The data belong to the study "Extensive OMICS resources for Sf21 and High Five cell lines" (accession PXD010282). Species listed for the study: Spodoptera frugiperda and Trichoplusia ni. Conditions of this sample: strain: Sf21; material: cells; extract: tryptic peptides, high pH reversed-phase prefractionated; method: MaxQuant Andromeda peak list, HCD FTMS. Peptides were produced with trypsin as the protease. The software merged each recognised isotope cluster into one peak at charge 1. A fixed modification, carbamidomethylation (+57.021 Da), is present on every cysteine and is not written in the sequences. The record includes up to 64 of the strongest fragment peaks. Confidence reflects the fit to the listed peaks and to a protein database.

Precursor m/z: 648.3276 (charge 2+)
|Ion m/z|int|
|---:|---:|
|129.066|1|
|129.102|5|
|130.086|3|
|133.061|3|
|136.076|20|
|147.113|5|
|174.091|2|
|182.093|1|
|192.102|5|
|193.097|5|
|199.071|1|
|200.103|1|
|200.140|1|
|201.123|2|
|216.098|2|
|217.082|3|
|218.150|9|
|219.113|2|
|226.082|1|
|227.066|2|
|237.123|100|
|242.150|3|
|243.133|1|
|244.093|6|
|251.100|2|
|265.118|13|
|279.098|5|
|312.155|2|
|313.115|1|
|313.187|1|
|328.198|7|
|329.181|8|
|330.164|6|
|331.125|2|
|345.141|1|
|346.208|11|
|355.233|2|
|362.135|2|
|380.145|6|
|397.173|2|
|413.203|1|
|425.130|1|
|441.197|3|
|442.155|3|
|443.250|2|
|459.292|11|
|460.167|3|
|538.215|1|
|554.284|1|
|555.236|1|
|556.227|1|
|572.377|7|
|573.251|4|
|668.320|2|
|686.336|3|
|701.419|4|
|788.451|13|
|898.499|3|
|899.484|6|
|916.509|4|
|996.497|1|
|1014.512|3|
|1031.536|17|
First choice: TYDQSELLQAK
Certainty: very strong
Lower-ranked matches: n/a
Calculated monoisotopic mass: 1294.6405 Da | Mass error: +0.1 ppm | Share of listed intensity explained: 86% | Backbone bonds with an ion: 9 of 10 | Observed mass: 1294.641 Da | Order not fixed by the main ion series: T1-Y2
Marked peaks: 147.113 is y1, 218.150 is y2, 346.208 is y3, 459.292 is y4, 572.377 is y5, 701.419 is y6, 788.451 is y7, 916.509 is y8, 1031.536 is y9, 265.118 is b2, 380.145 is b3, 129.102 is y1-H2O, 130.086 is y1-NH3, 200.140 is y2-H2O, 201.123 is y2-NH3, 328.198 is y3-H2O, 329.181 is y3-NH3, 898.499 is y8-H2O, 899.484 is y8-NH3, 1014.512 is y9-NH3, 362.135 is b3-H2O, 237.123 is a2, 199.071 is int SE-H2O, 200.103 is int QA, 216.098 is int QS, 217.082 is int SE, 242.150 is int LQ, 243.133 is int EL, 244.093 is int DQ, 279.098 is int YD, 312.155 is int SEL-H2O, 313.115 is int DQS-H2O, 313.187 is int LQA, 330.164 is int SEL, 331.125 is int DQS, 345.141 is int QSE, 355.233 is int LLQ, 443.250 is int SELL, 460.167 is int DQSE, 136.076 is Imm-Y